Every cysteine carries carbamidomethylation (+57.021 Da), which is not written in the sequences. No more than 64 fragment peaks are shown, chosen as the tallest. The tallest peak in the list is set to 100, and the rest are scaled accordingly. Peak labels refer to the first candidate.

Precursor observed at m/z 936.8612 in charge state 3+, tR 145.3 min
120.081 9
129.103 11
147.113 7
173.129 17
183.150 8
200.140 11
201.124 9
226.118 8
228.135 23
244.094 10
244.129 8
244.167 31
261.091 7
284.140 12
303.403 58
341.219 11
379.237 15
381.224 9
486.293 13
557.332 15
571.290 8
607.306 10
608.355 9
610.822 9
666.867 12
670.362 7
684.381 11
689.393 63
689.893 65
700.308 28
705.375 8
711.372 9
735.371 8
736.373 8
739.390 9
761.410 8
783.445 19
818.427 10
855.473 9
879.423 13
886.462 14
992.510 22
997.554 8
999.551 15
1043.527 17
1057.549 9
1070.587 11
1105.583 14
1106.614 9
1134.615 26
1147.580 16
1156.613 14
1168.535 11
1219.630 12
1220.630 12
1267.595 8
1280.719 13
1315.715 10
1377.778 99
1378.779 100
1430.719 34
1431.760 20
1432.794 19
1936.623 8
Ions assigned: 147.11 (y1), 244.17 (y2), 381.22 (y3), 608.36 (y5), 739.39 (y6), 886.46 (y7), 999.55 (y8), 1070.59 (y9), 1280.72 (y11), 1377.78 (y12), 689.39 (y12^2+), 201.12 (b2), 607.31 (b5), 735.37 (b6), 879.42 (b8), 992.51 (b9), 1105.58 (b10), 1219.63 (b11), 666.87 (b12^2+), 129.10 (y1-H2O), 173.13 (a2), 341.22 (ILN internal), 379.24 (PPIA internal), 120.08 (imm. F), 689.89 (y12^2+ iso1), 1220.63 (b11 iso1), 1378.78 (y12 iso1)
Best candidate: SLDKYQGSILNLVPPIALFMINHPK
Assignment confidence: 99%
Other possibilities: none found
Modified residues: none | Chemical formula: C131H210N32O34S | Calculated mass: 2807.5408 Da | Precursor mass error: +7.5 ppm | Explained intensity: 55% | Bonds covered: 18 of 24 | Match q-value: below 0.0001 | Protein: Luciferin 4-monooxygenase (pdgy, Q9VXZ8) | Location: 330-354 | Organism: Drosophila melanogaster | Residues whose order the peaks leave open: S1-L2, D3-Y5, G7-S8, P15-I16, I21-N22

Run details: The sample analysed here came from Drosophila melanogaster. Proteolysis: trypsin. Which fragmentation method? HCD.